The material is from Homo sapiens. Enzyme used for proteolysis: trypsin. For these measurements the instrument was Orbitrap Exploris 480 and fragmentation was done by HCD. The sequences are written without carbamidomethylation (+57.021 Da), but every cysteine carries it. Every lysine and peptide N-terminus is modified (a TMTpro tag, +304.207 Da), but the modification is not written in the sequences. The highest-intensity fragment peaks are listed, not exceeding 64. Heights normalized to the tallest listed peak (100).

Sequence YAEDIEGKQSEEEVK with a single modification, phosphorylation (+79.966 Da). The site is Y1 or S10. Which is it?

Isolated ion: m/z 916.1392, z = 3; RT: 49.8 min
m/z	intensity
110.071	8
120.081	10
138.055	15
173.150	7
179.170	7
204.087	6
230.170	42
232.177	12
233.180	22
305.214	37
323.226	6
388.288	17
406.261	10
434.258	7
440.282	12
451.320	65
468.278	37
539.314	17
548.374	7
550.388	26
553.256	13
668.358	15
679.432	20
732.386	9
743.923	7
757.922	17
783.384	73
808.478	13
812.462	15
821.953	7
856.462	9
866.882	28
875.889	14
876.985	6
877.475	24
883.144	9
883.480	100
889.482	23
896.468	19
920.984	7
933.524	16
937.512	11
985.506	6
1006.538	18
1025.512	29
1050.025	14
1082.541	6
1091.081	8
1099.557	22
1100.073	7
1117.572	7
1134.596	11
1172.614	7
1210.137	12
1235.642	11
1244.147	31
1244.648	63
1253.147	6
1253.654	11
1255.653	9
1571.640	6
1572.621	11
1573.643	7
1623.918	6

The location is S10: YAEDIEGKQS(ph)EEEVK. Localization to S10 is in line with b1 at 468.278, b4 at 783.384 and b6 at 1025.512; localization to Y1 is not.

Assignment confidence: very high
Marked peaks: 883.480 -> precursor-H3PO4^3; 783.384 -> b4; 451.320 -> y1; 468.278 -> b1; 305.214 -> tag ion; 1025.512 -> b6; 550.388 -> y2; 1099.557 -> b14-H3PO4^2; 679.432 -> y3; 896.468 -> b5; 1006.538 -> y6-H3PO4; 539.314 -> b2; 757.922 -> b8^2; 933.524 -> y11-H3PO4^2; 812.462 -> y9-H3PO4^2; 668.358 -> b3; 1050.025 -> b13-H3PO4^2; 808.478 -> y4; 440.282 -> a1; 937.512 -> y5; 1134.596 -> y7-H3PO4; 856.462 -> b10-H3PO4^2; 1091.081 -> y14-H3PO4^2; 821.953 -> b9^2; 920.984 -> b11-H3PO4^2; 1082.541 -> b7; 985.506 -> b12-H3PO4^2; 1623.918 -> y9-H3PO4; 876.985 -> y10-H3PO4^2